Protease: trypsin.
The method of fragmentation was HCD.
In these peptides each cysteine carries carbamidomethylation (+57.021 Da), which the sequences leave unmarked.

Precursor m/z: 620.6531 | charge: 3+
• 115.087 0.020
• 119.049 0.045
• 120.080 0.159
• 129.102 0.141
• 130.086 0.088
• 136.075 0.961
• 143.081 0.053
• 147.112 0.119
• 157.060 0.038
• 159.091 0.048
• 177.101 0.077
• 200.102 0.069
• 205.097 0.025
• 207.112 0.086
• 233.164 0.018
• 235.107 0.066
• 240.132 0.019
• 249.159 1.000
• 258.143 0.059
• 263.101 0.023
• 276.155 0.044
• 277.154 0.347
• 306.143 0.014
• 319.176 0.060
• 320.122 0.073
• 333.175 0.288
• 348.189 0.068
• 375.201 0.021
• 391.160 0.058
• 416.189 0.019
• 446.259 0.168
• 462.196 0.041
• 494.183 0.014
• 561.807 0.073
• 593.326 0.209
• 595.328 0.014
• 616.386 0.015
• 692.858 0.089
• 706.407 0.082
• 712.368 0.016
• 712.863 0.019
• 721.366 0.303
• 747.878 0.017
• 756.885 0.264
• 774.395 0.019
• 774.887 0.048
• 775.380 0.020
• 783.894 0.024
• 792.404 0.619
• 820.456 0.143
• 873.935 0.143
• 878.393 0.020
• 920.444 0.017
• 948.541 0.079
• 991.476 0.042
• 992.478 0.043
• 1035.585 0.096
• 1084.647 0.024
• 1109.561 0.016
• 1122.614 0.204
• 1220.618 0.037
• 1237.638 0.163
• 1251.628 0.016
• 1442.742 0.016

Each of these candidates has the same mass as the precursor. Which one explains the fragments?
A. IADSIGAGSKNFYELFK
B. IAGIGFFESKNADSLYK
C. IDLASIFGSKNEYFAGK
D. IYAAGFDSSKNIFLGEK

D.

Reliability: confident
Peak identities: 249.159 a(2), 136.075 immonium Y, 792.404 y(15)^2+, 277.154 b(2), 721.366 y(13)^2+, 333.175 y(3), 756.885 y(14)^2+, 593.326 y(5), 1122.614 y(10), 446.259 y(4), 1237.638 y(11), 120.080 immonium F, 820.456 y(7), 873.935 y(16)^2+, 129.102 y(1)-18, 147.112 y(1), 1035.585 y(9), 692.858 y(12)^2+, 130.086 y(1)-17, 207.112 int(YA-28), 706.407 y(6), 948.541 y(8), 177.101 int(GF-28), 320.122 int(GFD), 561.807 y(10)^2+, 200.102 int(AAG), 348.189 b(3), 235.107 int(YA), 258.143 y(2)-18, 391.160 int(AGFD), 143.081 int(AA), 276.155 y(2), 1220.618 y(11)-17, 205.097 int(GF), 783.894 b(15)-18^2+, 263.101 int(FD), 375.201 int(NIF), 115.087 int(AA-28), 747.878 y(14)-18^2+, 712.368 y(13)-18^2+, 306.143 int(YAA)